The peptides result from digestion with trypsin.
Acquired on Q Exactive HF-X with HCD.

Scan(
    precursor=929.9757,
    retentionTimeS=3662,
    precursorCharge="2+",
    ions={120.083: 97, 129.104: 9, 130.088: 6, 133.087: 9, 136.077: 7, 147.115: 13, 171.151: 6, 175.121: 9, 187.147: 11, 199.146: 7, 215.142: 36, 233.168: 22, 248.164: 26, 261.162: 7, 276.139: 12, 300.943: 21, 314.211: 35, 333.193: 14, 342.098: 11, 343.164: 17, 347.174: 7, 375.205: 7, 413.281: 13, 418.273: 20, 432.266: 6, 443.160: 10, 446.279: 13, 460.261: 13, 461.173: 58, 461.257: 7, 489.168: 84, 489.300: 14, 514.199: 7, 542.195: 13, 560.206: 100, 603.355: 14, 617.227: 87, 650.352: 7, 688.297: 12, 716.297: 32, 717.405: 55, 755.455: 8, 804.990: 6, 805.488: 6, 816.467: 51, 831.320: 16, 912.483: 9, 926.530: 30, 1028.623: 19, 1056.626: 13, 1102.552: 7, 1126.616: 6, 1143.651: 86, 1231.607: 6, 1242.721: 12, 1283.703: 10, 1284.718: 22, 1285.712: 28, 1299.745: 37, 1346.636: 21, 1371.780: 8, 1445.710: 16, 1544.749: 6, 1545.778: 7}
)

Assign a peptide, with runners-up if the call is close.
[-17.0265]-QDDFAGVDVLVNNAGITK
Est. probability: 99%
Also possible: none

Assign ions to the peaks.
[(120.083, "immonium F"), (129.104, "y1-H2O"), (130.088, "y1-NH3"), (147.115, "y1"), (187.147, "internal IT-CO"), (215.142, "internal IT"), (248.164, "y2"), (276.139, "internal FAG"), (342.098, "b3"), (343.164, "internal AGVD"), (375.205, "internal FAGV"), (418.273, "y4"), (461.173, "a4"), (489.168, "b4"), (542.195, "b5-H2O"), (560.206, "b5"), (603.355, "y6"), (617.227, "b6"), (716.297, "b7"), (717.405, "y7"), (816.467, "y8"), (831.320, "b8"), (1028.623, "y10"), (1126.616, "y11-NH3"), (1143.651, "y11"), (1242.721, "y12"), (1299.745, "y13")]

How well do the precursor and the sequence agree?
+14.0 ppm, based on a calculated m/z of 929.9627.

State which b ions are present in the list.
b3, b4, b5, b6, b7 and b8.

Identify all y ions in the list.
y1, y2, y4, y6, y7, y8, y10, y11, y12 and y13.